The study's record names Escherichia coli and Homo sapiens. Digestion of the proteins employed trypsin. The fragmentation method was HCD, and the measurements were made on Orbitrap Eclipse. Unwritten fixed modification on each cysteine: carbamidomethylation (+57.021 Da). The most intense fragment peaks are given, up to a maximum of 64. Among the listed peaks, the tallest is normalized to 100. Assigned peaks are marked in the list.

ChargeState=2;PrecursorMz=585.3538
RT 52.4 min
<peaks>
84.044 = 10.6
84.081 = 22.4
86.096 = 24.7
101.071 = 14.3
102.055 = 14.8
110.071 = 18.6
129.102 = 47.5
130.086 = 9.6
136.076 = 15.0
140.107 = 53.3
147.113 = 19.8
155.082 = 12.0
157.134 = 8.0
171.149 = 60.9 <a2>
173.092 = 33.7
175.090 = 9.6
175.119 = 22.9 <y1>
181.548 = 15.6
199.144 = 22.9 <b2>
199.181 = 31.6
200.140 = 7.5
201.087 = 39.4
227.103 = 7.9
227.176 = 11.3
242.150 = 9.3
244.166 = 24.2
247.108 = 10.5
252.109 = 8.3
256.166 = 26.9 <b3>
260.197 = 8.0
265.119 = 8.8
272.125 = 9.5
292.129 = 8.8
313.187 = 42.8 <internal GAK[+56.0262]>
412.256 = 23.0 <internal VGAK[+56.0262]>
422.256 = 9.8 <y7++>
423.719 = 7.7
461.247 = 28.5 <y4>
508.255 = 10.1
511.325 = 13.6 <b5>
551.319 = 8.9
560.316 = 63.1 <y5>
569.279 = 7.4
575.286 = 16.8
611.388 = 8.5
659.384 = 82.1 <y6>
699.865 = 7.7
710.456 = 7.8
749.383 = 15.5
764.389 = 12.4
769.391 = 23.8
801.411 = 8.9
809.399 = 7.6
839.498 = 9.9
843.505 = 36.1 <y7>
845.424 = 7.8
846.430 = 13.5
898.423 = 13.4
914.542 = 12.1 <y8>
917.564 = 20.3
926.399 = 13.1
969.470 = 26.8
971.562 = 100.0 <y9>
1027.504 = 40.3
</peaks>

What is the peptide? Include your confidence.
VVGAK[+56.0262]VVTNAR
Match confidence: good, 90%

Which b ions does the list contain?
b2, b3 and b5.

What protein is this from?
Scaffold attachment factor B1 (SAFB, Q15424, Homo sapiens), residues 432 to 442; number of other genes with the same peptide: 1.

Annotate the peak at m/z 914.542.
The ion y8 gives the peak at m/z 914.542; it corresponds to the last 8 residues (AKVVTNAR), charge 1+.